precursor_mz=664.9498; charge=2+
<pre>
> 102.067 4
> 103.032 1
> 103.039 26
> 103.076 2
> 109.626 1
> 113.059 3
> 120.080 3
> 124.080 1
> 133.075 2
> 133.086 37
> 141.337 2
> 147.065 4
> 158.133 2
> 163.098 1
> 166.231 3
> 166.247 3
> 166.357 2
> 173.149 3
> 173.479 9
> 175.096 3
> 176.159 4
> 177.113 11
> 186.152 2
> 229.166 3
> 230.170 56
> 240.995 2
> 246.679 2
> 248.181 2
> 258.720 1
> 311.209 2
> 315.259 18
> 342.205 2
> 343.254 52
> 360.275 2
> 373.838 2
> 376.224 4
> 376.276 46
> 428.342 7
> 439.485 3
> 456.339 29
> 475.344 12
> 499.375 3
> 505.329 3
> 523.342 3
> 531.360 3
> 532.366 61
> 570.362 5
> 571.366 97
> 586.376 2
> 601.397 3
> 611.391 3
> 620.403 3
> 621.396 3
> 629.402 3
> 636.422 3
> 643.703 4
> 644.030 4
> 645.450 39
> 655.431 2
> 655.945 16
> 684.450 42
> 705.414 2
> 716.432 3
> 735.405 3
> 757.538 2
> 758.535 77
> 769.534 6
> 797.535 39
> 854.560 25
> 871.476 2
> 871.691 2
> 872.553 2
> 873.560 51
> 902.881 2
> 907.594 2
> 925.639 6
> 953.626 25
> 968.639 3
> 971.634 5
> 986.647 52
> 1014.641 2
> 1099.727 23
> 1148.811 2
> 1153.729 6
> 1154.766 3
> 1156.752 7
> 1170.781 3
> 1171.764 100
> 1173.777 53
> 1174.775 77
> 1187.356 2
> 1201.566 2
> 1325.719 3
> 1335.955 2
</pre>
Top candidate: (+229.16)-LIN(+0.98)LLGVK(+229.16)
How sure: 0.99
PTMs: a TMT 6/10/11-plex tag on the N-terminus, deamidation on N3 and a TMT 6/10/11-plex tag on K8 | Monoisotopic mass: 1327.8845 Da | Mass error: +0.4 ppm | Intensity explained: 58% | Bond coverage: 7 of 7 | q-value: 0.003 | Stretches of unproven order: none
Assignments:
  376.276 y1
  475.344 y2
  532.366 y3
  645.450 y4
  758.535 y5
  873.560 y6
  986.647 y7
  343.254 b1
  456.339 b2
  571.366 b3
  684.450 b4
  797.535 b5
  854.560 b6
  953.626 b7
  315.259 a1
  428.342 a2
  655.945 precursor-H2O²⁺
  342.205 internal-IN(+0.98)L
  230.170 intact tag

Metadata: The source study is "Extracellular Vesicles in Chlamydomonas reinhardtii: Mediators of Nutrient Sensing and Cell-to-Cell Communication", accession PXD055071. The sample originates from Chlamydomonas reinhardtii. Sample conditions: material: extracellular vesicles from culture medium. Proteolysis was carried out with trypsin. These are HCD spectra acquired on Orbitrap Fusion.